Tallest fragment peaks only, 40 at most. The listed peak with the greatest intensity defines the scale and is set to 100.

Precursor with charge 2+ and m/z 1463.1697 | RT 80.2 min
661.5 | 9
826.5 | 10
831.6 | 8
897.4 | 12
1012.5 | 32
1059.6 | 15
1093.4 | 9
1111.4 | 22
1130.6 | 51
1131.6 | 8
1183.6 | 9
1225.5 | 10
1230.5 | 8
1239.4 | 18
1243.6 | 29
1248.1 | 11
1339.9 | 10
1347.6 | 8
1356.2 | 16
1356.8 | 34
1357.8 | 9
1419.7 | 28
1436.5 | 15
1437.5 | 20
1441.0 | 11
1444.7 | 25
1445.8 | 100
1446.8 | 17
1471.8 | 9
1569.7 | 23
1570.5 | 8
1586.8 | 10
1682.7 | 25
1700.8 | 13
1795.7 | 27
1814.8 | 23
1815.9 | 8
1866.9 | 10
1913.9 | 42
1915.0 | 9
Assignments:
- 661.5: y5
- 826.5: b7
- 831.6: y7
- 897.4: b8
- 1012.5: b9
- 1059.6: y9
- 1093.4: b10-18
- 1111.4: b10
- 1130.6: y10
- 1131.6: y10 13C
- 1183.6: y21^2+
- 1225.5: b11
- 1243.6: y11
- 1248.1: y22^2+
- 1356.2: y24^2+
- 1356.8: y12
- 1357.8: y12 13C
- 1437.5: b13-17
- 1471.8: y13
- 1569.7: b14 or y14-17
- 1586.8: y14
- 1682.7: b15
- 1700.8: y15
- 1795.7: b16
- 1814.8: y16
- 1815.9: y16 13C
- 1866.9: b17
- 1913.9: y17
- 1915.0: y17 13C
Best hit: TLTDEHEADVNNDDIIANNAVEEIDR 0.99
Molecular formula: C119H189N35O51
Error: -0.8 ppm
Explained intensity: 67%
Bond coverage: 16 of 25
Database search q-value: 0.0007
Protein: Protein ERP2 (ERP2, P39704)
Organism: Saccharomyces cerevisiae
Precursor neutral mass: 2924.325 Da
Order not fixed by the main ion series: T1-L2, T3-D4, H6-E7, A20-V21, E22-R26

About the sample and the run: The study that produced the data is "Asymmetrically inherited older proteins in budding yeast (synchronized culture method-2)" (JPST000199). The biological source of the sample is Saccharomyces cerevisiae. Sample conditions: run type: fraction series; material: daughter cells; time: one synchronized cell cycle from virgin G1 cells; fraction: 1. Protein digestion was performed with trypsin. Instrument = LTQ Orbitrap. Expect fragment mass errors of up to 0.5 m/z.